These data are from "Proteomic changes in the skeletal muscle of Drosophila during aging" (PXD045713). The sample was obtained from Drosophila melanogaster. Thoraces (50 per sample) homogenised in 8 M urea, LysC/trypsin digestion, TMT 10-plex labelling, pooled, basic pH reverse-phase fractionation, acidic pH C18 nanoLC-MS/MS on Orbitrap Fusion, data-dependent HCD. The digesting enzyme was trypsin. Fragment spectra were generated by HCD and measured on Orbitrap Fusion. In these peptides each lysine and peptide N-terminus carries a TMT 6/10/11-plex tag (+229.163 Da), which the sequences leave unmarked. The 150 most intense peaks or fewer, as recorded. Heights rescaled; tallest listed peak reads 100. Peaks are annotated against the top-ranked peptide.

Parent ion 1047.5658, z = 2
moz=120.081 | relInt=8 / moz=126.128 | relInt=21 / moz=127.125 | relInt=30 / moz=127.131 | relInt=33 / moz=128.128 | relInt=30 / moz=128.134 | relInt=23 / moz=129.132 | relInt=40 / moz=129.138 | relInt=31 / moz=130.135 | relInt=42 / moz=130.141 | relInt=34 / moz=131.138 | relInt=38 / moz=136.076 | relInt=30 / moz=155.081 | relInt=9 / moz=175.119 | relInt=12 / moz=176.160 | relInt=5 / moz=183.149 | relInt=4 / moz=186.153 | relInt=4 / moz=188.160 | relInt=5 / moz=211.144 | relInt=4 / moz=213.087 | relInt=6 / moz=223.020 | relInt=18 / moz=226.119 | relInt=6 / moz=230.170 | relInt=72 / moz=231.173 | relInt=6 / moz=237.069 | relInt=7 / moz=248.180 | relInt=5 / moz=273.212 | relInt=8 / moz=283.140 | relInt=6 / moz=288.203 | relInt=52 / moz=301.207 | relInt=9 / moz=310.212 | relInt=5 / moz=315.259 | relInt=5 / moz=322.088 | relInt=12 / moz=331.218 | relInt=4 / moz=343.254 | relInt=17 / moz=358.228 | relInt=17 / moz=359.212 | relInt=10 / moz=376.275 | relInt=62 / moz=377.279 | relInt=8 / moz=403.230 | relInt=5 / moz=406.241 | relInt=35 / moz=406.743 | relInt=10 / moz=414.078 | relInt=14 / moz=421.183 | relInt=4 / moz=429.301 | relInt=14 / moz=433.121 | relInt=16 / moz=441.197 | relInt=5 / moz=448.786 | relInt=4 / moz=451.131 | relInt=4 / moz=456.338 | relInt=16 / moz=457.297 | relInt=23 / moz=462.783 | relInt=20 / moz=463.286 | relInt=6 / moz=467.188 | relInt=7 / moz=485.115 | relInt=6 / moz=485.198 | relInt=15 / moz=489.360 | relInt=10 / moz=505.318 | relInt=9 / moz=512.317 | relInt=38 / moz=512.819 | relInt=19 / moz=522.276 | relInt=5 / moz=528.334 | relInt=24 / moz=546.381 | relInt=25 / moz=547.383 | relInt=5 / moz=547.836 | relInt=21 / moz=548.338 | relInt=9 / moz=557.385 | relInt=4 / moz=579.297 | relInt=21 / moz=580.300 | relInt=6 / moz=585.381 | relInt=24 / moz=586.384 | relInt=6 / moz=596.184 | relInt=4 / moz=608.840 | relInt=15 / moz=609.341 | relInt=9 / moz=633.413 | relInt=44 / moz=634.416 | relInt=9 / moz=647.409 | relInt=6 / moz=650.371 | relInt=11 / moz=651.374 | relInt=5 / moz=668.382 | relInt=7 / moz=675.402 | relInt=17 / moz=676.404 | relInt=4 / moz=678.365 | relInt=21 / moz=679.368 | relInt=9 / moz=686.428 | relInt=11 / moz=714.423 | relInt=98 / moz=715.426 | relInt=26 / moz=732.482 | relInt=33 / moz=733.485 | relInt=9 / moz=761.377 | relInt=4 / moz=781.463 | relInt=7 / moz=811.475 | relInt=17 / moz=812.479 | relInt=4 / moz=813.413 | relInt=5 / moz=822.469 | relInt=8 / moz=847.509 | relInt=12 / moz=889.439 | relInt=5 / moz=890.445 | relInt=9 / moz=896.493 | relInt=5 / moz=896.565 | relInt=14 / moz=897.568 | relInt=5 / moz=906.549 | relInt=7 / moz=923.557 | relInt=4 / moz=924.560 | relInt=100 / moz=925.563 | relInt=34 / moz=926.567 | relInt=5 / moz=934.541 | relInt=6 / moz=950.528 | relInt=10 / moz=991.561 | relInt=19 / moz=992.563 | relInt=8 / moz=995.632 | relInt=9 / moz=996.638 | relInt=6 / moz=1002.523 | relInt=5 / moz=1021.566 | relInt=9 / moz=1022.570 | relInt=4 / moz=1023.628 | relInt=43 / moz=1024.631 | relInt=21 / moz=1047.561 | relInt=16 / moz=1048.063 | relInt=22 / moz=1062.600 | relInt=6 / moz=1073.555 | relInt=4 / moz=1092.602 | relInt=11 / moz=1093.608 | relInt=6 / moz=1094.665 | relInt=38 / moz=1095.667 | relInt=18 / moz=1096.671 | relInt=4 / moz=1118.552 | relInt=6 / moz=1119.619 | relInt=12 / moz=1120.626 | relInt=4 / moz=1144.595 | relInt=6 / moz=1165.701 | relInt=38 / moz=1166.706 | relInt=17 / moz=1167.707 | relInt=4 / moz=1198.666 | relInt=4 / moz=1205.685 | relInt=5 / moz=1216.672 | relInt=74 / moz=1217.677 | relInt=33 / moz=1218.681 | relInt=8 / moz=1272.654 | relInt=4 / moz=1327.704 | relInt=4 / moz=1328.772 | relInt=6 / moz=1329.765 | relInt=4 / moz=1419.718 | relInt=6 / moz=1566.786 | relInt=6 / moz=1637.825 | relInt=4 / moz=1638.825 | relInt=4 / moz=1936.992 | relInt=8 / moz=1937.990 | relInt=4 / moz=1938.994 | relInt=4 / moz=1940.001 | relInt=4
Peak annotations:
ion	m/z
y1	175.12
y2	288.20
y3	403.23
y7	761.38
y8	889.44
y9	1002.52
y10	1073.56
y11	1144.60
y12	1272.65
y13	1419.72
y14	1566.79
y15	1637.83
b1	301.21
b2	358.23
b3	457.30
b4	528.33
b5	675.40
b6	822.47
b7	950.53
b8	1021.57
b9	1092.60
b10	1205.69
a1	273.21
a3	429.30
a5	647.41
precursor(2+)	1047.56
immonium F	120.08
cleaved tag	230.17
reporter ion	126.13
reporter ion	127.13
reporter ion	127.13
reporter ion	128.13
reporter ion	128.13
reporter ion	129.13
reporter ion	129.14
reporter ion	130.14
reporter ion	130.14
reporter ion	131.14
cleaved tag iso1	231.17
b5 iso1	676.40
b8 iso1	1022.57
precursor(2+) iso1	1048.06
b9 iso1	1093.61
y15 iso1	1638.83
Rank 1: AGVAFFQAAIQAGTEDLR 99%
PTMs: only the fixed ones | Molecular formula: C91[13C]4H149N24[15N]O28 | Theoretical neutral mass: 2093.1108 Da | Precursor mass error: +3.0 ppm | Share of listed intensity explained: 32% | Bond coverage: 14 of 17 | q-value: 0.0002 | Protein: Partner of Inscuteable (pins, Q9NH88) | Organism: Drosophila melanogaster | Residues the ladder does not order: A12-E15